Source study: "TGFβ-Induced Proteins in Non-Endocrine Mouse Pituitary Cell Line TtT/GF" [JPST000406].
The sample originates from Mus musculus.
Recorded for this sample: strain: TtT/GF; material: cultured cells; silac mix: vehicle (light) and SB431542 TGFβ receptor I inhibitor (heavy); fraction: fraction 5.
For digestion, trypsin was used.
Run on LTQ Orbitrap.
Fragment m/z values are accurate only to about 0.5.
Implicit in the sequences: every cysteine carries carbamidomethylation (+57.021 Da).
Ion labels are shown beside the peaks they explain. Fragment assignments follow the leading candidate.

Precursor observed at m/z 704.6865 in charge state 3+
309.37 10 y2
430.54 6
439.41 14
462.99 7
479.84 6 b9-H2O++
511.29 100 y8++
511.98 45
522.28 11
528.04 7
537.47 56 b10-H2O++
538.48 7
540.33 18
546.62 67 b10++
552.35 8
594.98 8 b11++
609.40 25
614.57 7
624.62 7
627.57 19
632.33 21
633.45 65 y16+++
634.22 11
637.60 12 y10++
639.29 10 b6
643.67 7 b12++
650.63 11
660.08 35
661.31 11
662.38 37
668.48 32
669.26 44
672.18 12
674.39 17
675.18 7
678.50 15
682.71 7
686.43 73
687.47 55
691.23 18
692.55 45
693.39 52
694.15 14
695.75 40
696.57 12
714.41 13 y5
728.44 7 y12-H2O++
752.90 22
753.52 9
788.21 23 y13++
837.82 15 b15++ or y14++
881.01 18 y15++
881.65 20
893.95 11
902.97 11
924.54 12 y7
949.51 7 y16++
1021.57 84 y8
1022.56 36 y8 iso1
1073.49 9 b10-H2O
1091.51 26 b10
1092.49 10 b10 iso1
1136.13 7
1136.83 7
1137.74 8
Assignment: VDHSVTSLHDPPLFEEQR[Label:13C(6)]
Certainty: 99%
PTMs: a heavy SILAC label on R18 | Chemical formula: C86[13C]6H140N26O31 | Intensity explained: 42% | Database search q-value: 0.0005 | Observed mass: 2111.038 Da | Residues the ladder does not order: V1-D2, S4-V5, S7-L8, H9-D10, F14-E16, Q17-R18